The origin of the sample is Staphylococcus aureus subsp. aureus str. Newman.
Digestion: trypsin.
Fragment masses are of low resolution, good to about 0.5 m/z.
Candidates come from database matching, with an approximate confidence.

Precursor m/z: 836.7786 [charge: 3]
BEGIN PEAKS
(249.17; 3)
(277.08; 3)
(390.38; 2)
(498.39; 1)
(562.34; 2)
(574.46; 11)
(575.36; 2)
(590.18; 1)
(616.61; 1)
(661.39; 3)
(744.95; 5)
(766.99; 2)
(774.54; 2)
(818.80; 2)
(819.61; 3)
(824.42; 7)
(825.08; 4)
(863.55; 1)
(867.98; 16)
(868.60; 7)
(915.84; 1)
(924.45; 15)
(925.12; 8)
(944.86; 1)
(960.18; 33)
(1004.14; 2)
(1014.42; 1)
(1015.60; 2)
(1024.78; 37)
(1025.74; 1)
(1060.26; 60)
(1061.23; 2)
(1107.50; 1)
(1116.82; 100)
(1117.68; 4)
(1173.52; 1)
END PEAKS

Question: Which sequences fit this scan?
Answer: YIIAEALSDAVAEALDWDK(+8)ASIK(+8)
Confidence in the match: 99%

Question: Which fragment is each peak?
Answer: 1116.82 = y21²⁺, 1060.26 = y20²⁺, 1024.78 = y19²⁺, 960.18 = y18²⁺, 867.98 = y16²⁺, 924.45 = y17²⁺, 824.42 = y15²⁺, 744.95 = y21³⁺, 661.39 = b6, 249.17 = a2, 277.08 = b2, 766.99 = y14²⁺, 774.54 = b7, 1015.60 = y19-H2O²⁺, 390.38 = b3

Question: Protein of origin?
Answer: Isoleucine--tRNA ligase (ileS, A6QG93), residues 261 to 283.